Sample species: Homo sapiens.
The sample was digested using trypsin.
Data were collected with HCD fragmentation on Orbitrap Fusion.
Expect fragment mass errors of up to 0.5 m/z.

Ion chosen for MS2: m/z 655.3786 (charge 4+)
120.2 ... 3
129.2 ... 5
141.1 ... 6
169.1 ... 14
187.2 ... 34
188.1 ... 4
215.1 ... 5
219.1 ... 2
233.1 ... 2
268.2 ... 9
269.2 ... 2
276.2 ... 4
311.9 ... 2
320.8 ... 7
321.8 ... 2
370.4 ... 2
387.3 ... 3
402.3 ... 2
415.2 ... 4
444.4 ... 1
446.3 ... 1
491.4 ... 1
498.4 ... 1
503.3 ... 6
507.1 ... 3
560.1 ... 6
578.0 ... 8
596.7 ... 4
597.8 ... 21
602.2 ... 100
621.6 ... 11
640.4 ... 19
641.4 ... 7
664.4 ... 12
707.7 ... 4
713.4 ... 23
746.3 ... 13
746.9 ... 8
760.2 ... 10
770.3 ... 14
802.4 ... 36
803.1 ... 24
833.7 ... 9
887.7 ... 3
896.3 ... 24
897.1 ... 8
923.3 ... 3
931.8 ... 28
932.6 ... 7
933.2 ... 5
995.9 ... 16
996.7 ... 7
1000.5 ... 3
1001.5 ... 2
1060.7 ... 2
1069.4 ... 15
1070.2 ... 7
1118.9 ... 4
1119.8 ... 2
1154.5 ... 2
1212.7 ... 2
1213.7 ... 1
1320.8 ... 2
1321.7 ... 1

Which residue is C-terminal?
Arginine [R].

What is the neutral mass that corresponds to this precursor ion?
2617.485 Da; that is (m/z − 1.00728) times 4.

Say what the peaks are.
402.3	y3 +NLR
503.3	y4 +T
640.4	y5 +H
320.8	y5 2+
1000.5	y8 +NFV
1212.7	y10 +IV
896.3	y15 2+
995.9	y17 2+ +KA
1069.4	y18 2+ +F
1118.9	y19 2+ +V
746.3	y19 3+
802.4	y21 3+ +PA
215.1	b2 +TL
760.2	b14 2+
187.2	a2
597.8	b11 2+ or y15 3+
621.6	y16 3+ or b17-H2O 3+
664.4	y11 2+ or y17 3+
931.8	y16 2+ or b17-H2O 2+
120.2	immonium F
641.4	y5 isotope
1001.5	y8 isotope
1213.7	y10 isotope

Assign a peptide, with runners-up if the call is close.
TLPAVFKAPIRPDIVNFVHTNLR (almost certain, 99%)